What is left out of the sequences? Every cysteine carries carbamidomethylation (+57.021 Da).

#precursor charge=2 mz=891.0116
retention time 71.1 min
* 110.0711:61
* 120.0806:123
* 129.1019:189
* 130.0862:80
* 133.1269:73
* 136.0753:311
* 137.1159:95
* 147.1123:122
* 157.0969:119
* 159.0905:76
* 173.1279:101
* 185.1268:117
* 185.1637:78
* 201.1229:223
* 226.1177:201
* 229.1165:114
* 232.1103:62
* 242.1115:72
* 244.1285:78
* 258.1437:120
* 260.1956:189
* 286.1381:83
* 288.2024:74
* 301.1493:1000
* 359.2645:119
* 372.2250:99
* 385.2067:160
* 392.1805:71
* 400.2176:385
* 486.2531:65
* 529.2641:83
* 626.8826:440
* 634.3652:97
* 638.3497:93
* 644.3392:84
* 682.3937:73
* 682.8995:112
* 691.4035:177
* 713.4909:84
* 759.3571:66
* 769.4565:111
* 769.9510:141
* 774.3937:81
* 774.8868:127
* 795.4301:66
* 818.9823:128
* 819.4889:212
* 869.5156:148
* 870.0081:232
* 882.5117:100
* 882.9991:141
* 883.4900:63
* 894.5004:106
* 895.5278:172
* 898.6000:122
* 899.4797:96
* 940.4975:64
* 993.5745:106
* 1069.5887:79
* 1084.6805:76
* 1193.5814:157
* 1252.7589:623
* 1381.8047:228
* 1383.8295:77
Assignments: 147.11 y(1) +K; 260.20 y(2) +I; 359.26 y(3) +V; 713.49 y(7); 898.60 y(9) +GK; 1252.76 y(13); 626.88 y(13)++; 1381.80 y(14) +E; 691.40 y(14)++; 818.98 y(17)++ +VGV; 244.13 b(2) +(carb)-TV; 301.15 b(3) +G; 400.22 b(4) +V; 529.26 b(5) +E; 129.10 y(1)-H2O; 130.09 y(1)-NH3; 682.39 y(14)-H2O++; 226.12 b(2)-H2O; 372.23 a(4); 157.10 internal-VG; 201.12 internal-VE-CO; 229.12 internal-VE; 286.14 internal-GVE; 385.21 internal-VGVE; 682.90 y(14)-H2O++ M+1; 819.49 y(17)++ M+1
Best hit: (carb)-TVGVEPAADGKGVVVVIK
Reliability: very high, 99%
PTMs: carbamylation on the N-terminus
Calculated monoisotopic mass: 1780.0094 Da
Precursor mass error: -0.5 ppm
Share of listed intensity explained: 58%
Cleavages seen: 10 of 17
Organism: Homo sapiens
Neutral mass: 1780.009 Da

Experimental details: This one is from Homo sapiens. Experimental condition: extract: whole proteome; method: triplex SILAC (light/medium/heavy), basic reversed-phase fractionation, Q Exactive; silac mix: light lenalidomide 1 uM, medium lenalidomide 10 uM, heavy DMSO; fraction: 12. The peptides result from digestion with trypsin. Dissociation method: HCD.